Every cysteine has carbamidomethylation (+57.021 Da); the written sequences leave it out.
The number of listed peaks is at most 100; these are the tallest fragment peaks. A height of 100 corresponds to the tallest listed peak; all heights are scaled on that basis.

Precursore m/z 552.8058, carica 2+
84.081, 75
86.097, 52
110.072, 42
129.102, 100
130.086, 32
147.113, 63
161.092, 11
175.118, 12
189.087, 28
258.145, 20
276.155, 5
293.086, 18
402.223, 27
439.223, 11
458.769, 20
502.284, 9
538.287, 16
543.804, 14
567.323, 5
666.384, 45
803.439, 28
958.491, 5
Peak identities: y1 +K 147.113; y2 +E 276.155; y4 +VY 538.287; y6 +HK 803.439; y6^2 402.223; y7^2 +L 458.769; y8^2 +S 502.284; b2 +TS 189.087; b5 +LHK 567.323; b6 +V 666.384; b8 +YE 958.491; y1-18 129.102; y1-17 130.086; y2-18 258.145; a2 161.092; parent-18^2 543.804; imm. K-17 84.081; imm. L/I 86.097; imm. H 110.072
Best candidate: TSLHKVYEK
Probability: 99%
Modified residues: none | Chemical formula: C50H81N13O15 | Monoisotopic mass: 1103.5975 Da | Error: -0.4 ppm | Matched intensity: 94% | Bonds covered: 7 of 8 | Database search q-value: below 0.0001 | Taxon: Pseudomonas putida | Residues the ladder does not order: H4-K5

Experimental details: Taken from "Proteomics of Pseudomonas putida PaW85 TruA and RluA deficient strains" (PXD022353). The material is from Pseudomonas putida KT2440. The sample: strain: PaW85 (KT2440 isogenic); material: whole cells; genotype: rluA deletion; medium: M9 glucose + casamino acids; time: mid-log phase. Enzymatic digestion was performed using trypsin. Note that the instrument was LTQ Orbitrap XL.